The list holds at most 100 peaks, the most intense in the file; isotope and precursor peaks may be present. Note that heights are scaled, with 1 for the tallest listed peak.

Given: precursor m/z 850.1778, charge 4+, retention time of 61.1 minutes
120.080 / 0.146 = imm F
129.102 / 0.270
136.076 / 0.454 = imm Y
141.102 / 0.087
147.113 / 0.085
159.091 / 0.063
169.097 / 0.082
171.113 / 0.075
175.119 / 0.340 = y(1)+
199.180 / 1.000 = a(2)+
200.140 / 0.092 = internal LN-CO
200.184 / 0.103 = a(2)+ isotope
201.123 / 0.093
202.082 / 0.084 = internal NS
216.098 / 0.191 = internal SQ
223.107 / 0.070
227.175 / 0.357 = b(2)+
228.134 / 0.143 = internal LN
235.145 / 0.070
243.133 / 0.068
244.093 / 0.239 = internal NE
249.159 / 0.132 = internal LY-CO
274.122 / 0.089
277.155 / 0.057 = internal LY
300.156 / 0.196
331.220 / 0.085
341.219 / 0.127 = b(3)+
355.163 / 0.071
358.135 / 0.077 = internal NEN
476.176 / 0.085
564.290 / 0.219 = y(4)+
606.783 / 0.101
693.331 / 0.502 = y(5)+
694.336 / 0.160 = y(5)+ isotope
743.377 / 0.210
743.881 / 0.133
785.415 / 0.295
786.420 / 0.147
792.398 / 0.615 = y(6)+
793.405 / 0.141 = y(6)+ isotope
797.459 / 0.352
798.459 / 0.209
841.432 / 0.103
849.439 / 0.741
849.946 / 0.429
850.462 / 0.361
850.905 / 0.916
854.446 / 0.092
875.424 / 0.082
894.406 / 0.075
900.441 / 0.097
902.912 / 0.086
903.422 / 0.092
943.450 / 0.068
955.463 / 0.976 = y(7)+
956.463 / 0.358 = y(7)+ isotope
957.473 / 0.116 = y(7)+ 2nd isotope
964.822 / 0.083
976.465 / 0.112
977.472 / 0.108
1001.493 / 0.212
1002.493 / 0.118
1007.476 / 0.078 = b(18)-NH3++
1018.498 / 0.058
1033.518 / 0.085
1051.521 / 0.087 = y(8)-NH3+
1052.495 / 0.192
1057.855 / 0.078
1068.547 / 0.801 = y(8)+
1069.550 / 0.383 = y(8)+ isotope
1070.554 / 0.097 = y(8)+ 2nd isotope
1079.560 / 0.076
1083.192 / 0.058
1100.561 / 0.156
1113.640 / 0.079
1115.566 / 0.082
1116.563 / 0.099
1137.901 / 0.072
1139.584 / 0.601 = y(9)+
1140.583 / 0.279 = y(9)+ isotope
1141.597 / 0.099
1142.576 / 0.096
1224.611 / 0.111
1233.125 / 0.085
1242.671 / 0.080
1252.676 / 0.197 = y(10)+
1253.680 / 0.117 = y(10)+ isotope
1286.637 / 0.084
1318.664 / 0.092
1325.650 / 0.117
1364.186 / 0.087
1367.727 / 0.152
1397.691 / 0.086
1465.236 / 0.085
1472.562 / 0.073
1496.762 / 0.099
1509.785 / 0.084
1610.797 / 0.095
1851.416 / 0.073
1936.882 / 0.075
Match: LLNENSYVPREAGSQKDENLALYVENQFR as its M+1 isotope
Probability: 0.85
Alternatives: none of these, probability 0.15
Mods: none | Organism: Homo sapiens | Stretches of unproven order: E4-N19, N26-F28

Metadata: The biological source of the sample is Homo sapiens. The sample: clinical group: histologically normal; time: fetal; material: ovary; extract: basic reversed-phase peptide fractionation; method: basic reversed-phase fractionation, LTQ Orbitrap Elite; fraction: 21. The digesting enzyme was trypsin. The spectra were recorded with HCD fragmentation.